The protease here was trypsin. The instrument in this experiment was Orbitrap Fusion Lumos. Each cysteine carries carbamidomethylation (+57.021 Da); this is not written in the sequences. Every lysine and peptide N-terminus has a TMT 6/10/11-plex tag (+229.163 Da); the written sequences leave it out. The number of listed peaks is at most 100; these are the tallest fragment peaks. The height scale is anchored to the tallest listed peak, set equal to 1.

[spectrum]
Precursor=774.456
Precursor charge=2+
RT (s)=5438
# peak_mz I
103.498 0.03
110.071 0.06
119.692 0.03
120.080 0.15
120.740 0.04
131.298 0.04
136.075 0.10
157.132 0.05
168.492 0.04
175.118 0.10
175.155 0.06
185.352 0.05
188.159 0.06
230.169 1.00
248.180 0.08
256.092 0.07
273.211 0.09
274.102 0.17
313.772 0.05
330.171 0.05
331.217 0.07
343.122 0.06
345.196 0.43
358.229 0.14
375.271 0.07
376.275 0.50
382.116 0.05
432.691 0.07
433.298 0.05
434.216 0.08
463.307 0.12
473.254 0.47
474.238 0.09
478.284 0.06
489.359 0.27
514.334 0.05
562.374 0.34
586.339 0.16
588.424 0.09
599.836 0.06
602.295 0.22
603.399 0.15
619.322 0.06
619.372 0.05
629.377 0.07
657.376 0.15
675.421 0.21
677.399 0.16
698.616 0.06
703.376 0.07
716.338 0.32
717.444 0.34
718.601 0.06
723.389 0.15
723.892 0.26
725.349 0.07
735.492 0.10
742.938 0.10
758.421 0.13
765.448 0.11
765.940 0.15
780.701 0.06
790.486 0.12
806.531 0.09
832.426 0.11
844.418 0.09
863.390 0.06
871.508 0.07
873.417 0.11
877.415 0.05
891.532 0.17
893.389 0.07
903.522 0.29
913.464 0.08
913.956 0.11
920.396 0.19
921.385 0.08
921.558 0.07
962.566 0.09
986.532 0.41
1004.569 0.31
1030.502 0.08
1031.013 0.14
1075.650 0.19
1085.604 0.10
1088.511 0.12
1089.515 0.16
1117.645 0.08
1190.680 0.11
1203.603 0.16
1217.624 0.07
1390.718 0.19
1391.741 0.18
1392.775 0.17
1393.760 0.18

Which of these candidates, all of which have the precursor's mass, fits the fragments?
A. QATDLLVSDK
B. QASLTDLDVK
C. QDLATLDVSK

Answer: C
Matching the b and y ions to the spectrum gives 7 for A, 4 for B and 17 for C.

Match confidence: 0.99
Matched peaks: 376.275: y1; 463.307: y2; 562.374: y3; 677.399: y4; 790.486: y5; 891.532: y6; 962.566: y7; 1075.650: y8; 1190.680: y9; 358.229: b1; 473.254: b2; 586.339: b3; 657.376: b4; 758.421: b5; 871.508: b6; 986.532: b7; 1085.604: b8; 629.377: a4; 765.448: precursor-H2O 2+; 765.940: precursor-NH3 2+; 230.169: tag ion